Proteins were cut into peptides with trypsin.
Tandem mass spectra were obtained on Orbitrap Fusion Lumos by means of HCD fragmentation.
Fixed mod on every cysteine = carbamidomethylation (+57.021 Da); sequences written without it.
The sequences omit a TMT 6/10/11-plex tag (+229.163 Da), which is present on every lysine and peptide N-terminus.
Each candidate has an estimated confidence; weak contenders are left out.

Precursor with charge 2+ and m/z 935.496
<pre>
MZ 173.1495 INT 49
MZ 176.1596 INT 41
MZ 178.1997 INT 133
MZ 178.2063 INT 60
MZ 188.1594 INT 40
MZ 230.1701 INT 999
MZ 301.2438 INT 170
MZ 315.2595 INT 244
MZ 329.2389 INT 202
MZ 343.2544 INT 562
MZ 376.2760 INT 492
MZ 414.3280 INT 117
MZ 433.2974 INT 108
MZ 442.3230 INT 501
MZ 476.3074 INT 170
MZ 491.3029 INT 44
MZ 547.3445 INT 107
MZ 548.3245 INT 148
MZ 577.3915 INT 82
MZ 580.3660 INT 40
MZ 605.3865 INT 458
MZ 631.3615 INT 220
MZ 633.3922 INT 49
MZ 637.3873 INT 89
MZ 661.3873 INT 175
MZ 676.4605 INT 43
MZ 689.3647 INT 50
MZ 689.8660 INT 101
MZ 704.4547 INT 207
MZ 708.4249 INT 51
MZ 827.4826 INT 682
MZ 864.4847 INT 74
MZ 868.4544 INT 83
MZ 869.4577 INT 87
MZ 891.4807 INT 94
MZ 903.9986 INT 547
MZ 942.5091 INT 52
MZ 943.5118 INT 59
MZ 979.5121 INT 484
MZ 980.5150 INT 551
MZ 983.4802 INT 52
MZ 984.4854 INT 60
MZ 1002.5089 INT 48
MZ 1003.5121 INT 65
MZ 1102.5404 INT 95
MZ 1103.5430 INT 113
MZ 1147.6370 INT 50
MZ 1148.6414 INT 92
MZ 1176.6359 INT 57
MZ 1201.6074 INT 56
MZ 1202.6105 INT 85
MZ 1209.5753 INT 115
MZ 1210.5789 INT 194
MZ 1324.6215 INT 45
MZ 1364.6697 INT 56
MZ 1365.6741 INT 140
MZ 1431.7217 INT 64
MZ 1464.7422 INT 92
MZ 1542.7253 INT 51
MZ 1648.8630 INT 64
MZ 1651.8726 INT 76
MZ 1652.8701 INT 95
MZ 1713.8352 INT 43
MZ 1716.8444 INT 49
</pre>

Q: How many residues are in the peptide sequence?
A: 12 residues in total.

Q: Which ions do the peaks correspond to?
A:
intact tag 230.1701
a1+ 315.2595
b1+ 343.2544
y1+ 376.2760
a2+ 414.3280
b2+ 442.3230
y2+ 491.3029
y3+ 548.3245
a3+ 577.3915
b3+ 605.3865
y4-CH4SO+ 631.3615
a4+ 676.4605
b4+ 704.4547
y6-CH4SO+ 827.4826
b5+ 864.4847
y6+ 891.4807
y7-CH4SO+ 942.5091
y7-CH4SO+ isotope 943.5118
b6+ 979.5121
b6+ isotope 980.5150
y8-CH4SO+ 1102.5404
y8-CH4SO+ isotope 1103.5430
y9-CH4SO+ 1201.6074
y10-CH4SO+ 1364.6697

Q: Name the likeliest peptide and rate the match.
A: LVYVCDPVM[+15.9949]GDK 0.99
Apparently also in the isolation window: VFANPEDCAGFGK, charge 2, m/z 935.48; its peaks: y2+ 433.2974, b2+ 476.3074, b3+ 547.3445, y3+ 580.3660, y4+ 637.3873, b4+ 661.3873, y5+ 708.4249, y6+ 868.4544, y7+ 983.4802, b7+ 1002.5089, y9+ 1209.5753